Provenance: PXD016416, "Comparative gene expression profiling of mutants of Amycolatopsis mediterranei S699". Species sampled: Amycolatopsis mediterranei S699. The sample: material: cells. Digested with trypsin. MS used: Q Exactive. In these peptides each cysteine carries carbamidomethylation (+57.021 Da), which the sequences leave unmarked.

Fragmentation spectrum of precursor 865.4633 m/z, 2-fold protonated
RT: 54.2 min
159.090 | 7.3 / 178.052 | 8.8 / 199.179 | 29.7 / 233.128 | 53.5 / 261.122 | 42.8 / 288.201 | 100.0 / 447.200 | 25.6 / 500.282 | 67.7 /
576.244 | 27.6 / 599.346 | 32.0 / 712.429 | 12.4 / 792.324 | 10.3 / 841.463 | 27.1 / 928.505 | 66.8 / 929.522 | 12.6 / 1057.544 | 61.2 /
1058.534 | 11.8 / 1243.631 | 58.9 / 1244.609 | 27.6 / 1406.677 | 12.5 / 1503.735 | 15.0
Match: LLPYWESEIVPDLR, 0.99
PTMs: none; Formula: C82H124N18O23; Calculated monoisotopic mass: 1728.9087 Da; Error: +1.9 ppm; Backbone bonds with an ion: 10 of 13; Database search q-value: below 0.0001; From protein: 2,3-bisphosphoglycerate-dependent phosphoglycerate mutase (gpmA, A0A9R0NQX3); Position in protein: 161-174; Organism: Amycolatopsis mediterranei; Precursor neutral mass: 1728.912 Da
Fragment assignments: 159.090: W immonium, 199.179: a2, 233.128: PY-28 internal, 261.122: PY internal, 288.201: y2, 447.200: PYW internal, 500.282: y4, 576.244: PYWE internal, 599.346: y5, 712.429: y6, 841.463: y7, 928.505: y8, 1057.544: y9, 1243.631: y10, 1406.677: y11, 1503.735: y12